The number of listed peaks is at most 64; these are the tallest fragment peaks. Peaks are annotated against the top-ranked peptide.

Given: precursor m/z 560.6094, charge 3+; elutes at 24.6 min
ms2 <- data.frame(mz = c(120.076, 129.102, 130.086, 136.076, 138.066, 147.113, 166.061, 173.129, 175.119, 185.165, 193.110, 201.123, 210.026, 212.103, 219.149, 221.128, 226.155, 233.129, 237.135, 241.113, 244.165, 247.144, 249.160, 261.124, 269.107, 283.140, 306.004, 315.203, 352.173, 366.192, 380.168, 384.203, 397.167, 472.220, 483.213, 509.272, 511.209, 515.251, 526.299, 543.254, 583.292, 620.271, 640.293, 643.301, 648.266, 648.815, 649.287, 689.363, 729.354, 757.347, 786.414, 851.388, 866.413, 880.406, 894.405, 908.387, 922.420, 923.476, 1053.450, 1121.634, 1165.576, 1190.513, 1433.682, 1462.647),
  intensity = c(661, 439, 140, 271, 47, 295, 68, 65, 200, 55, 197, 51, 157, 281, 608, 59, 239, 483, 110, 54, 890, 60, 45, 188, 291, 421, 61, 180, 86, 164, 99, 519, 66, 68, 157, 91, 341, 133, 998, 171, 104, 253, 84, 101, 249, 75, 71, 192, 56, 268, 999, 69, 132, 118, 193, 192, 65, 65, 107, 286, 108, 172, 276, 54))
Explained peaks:
y7: 786.414
y5: 526.299
y2: 244.165
a2: 219.149
b3: 384.203
PY-28 internal: 233.129
y1-18: 129.102
PNA internal: 283.140
y1: 147.113
HM internal: 269.107
PN internal: 212.103
y13: 1433.682
immonium Y: 136.076
b7: 757.347
y2-18: 226.155
b8: 894.405
y6: 689.363
PY internal: 261.124
y3: 315.203
PYPNA internal: 543.254
b3-18: 366.192
y1-17: 130.086
a8: 866.413
VH internal: 237.135
y11: 1165.576
y11^2: 583.292
b6: 643.301
GANH internal: 380.168
y5-17: 509.272
y12-17^2: 640.293
y12^2: 648.815
PYPN internal: 472.220
HMGA internal: 397.167
y8: 923.476
b2: 247.144
a7: 729.354
HM-28 internal: 241.113
Ranking:
1) FVHMGANHPYPNAPK (99%)
Share of listed intensity explained: 71%
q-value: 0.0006
Measured neutral mass: 1678.806 Da

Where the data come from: The protease here was trypsin. Acquisition was done on Q Exactive.